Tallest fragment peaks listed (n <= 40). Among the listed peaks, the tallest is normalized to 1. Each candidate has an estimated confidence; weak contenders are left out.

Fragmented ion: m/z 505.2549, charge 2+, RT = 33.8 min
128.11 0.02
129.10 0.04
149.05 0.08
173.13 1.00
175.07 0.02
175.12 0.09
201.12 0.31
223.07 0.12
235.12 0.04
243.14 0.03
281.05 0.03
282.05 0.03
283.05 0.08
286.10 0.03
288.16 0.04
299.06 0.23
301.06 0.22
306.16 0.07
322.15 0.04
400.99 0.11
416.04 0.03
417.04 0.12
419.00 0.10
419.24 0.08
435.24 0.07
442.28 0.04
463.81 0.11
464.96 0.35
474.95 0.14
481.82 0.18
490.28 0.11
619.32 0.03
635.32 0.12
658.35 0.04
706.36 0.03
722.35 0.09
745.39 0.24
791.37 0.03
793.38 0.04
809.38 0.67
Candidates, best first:
- SLSSEALM[+15.9949]R, 0.99
Theoretical neutral mass: 1008.4910 Da; Error: +4.2 ppm; Matched intensity: 54%; Protein match: Diablo IAP-binding mitochondrial protein (DIABLO, Q9NR28); Species: Homo sapiens; Observed mass: 1008.495 Da
Annotation: 175.12 = y1 | 322.15 = y2 | 435.24 = y3 | 635.32 = y5 | 722.35 = y6 | 809.38 = y7 | 201.12 = b2 | 288.16 = b3 | 442.28 = y4-CH4SO | 658.35 = y6-CH4SO | 745.39 = y7-CH4SO | 791.37 = y7-H2O | 173.13 = a2 | 175.07 = SS internal

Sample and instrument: Species sampled: Homo sapiens. Fragmentation: HCD.